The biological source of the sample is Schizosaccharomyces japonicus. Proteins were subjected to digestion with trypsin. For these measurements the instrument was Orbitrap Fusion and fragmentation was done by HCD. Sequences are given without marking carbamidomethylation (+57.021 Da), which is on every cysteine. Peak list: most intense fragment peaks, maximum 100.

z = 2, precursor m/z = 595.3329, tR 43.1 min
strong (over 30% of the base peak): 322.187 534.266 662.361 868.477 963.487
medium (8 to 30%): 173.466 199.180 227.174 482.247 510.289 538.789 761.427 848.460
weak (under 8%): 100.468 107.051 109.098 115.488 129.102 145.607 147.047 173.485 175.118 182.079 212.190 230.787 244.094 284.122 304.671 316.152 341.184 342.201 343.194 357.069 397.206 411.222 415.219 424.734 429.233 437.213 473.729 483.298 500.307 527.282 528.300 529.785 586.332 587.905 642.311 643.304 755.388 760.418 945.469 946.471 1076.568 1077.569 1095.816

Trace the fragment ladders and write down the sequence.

Neutral precursor mass: 1188.651 Da, from m/z 595.3329 at charge 2+.

Take water plus a proton (19.018) as the start and read the y series from the C-terminus:
y1 175.118: +156.100 = R
y2 322.187: +147.069 = F
y3 437.213: +115.026 = D
y4 534.266: +97.053 = P
y5 662.361: +128.095 = K
y6 761.427: +99.066 = V
y7 848.460: +87.033 = S
y8 963.487: +115.027 = D
y9 1076.568: +113.081 = L/I
Step from the last y ion to MH+: 113.09 = L/I

Take a proton (1.007) as the start and read the b series from the N-terminus:
b2 227.174: +226.167 = perhaps L/I + L/I
b3 342.201: +115.027 = D
b4 429.233: +87.032 = S
b5 528.300: +99.067 = V
b ion 868.477: +340.177 = a gap, left open
Gap between the last b ion and the whole peptide (MH+, less water): 303.17 = a gap consistent with F + R

The matching peptide is LLDSVKPDFR; 1188.650 Da is its calculated mass. The masses do not tell L from I, so that choice is not read from the ladders.

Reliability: secure
Explained peaks:
m/z 175.118: y1
m/z 322.187: y2
m/z 437.213: y3
m/z 534.266: y4
m/z 662.361: y5
m/z 761.427: y6
m/z 848.460: y7
m/z 424.734: y7 2+
m/z 963.487: y8
m/z 482.247: y8 2+
m/z 1076.568: y9
m/z 538.789: y9 2+
m/z 227.174: b2
m/z 342.201: b3
m/z 429.233: b4
m/z 528.300: b5
m/z 868.477: b8
m/z 945.469: y8-H2O
m/z 473.729: y8-NH3 2+
m/z 529.785: y9-H2O 2+
m/z 411.222: b4-H2O
m/z 510.289: b5-H2O
m/z 199.180: a2
m/z 500.307: a5
m/z 341.184: int(KPD)
m/z 415.219: int(LDSV)
m/z 946.471: y8-H2O M+1
m/z 1077.569: y9 M+1